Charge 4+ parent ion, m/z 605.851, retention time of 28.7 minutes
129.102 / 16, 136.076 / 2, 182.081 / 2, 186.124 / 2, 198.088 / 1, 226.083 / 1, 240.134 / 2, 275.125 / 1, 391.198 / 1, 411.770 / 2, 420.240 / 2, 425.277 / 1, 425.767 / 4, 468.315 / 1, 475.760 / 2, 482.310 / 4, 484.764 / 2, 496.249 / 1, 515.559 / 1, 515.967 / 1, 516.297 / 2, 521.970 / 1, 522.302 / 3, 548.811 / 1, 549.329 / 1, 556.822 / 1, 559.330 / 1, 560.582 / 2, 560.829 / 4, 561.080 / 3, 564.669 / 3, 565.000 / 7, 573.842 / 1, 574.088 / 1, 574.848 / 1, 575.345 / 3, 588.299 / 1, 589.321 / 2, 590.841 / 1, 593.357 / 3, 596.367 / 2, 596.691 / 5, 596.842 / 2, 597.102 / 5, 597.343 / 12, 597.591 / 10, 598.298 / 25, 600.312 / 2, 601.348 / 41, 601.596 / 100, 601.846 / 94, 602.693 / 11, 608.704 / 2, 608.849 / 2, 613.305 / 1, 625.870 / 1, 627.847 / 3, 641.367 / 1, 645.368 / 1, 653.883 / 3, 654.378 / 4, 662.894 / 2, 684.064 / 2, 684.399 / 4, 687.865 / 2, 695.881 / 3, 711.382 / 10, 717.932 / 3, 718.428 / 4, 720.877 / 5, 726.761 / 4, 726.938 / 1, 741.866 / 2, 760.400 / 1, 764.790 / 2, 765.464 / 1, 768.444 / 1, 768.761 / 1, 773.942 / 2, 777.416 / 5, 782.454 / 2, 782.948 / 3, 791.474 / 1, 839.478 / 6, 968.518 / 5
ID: QNKKRVLLGETGKEKLPRYY (99%)
Calculated mass: 2419.3700 Da | Share of listed intensity explained: 72% | Bonds covered: 12 of 19 | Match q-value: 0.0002 | From protein: Small ribosomal subunit protein uS17 (RPS11, P62280) | Residues: 18-37 | Measured neutral mass: 2419.375 Da | Residues whose order the peaks leave open: Q1-N2, R5-L7, G9-E10, T11-G12, P17-Y19
Peak annotations:
y1	182.081
y4	598.298
y5	711.382
y6	839.478
y6(2+)	420.240
y7	968.518
y7(2+)	484.764
y8(2+)	548.811
y10(2+)	627.847
y12(2+)	720.877
y13(2+)	777.416
y16(3+)	641.367
y17(3+)	684.064
y18(3+)	726.761
b12(2+)	662.894
b13(2+)	726.938
y7-H2O(2+)	475.760
b2-NH3	226.083
b7-H2O(2+)	425.277
b7-NH3(2+)	425.767
b8-NH3(2+)	482.310
b10-H2O(2+)	574.848
b10-NH3(2+)	575.345
b11-NH3(2+)	625.870
b12-H2O(2+)	653.883
b12-NH3(2+)	654.378
b13-H2O(2+)	717.932
b13-NH3(2+)	718.428
b14-H2O(2+)	782.454
b14-NH3(2+)	782.948
precursor-H2O(4+)	601.348
precursor-NH3(4+)	601.596
internal GK	186.124
imm. Y	136.076
precursor-NH3(4+) isotope	601.846
y17(3+) isotope	684.399

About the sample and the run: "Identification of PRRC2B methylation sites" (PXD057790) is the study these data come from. Sampled organism(s): Homo sapiens. Anti-HA immunoprecipitation from HEK 293T cells; S-trap digestion with chymotrypsin, reduction and alkylation, Oasis HLB cleanup; nanoAcquity nanoLC on Q Exactive Plus, DDA Top10; Proteome Discoverer search for arginine methylation. The sample was digested using chymotrypsin. Precursor fragmentation: HCD.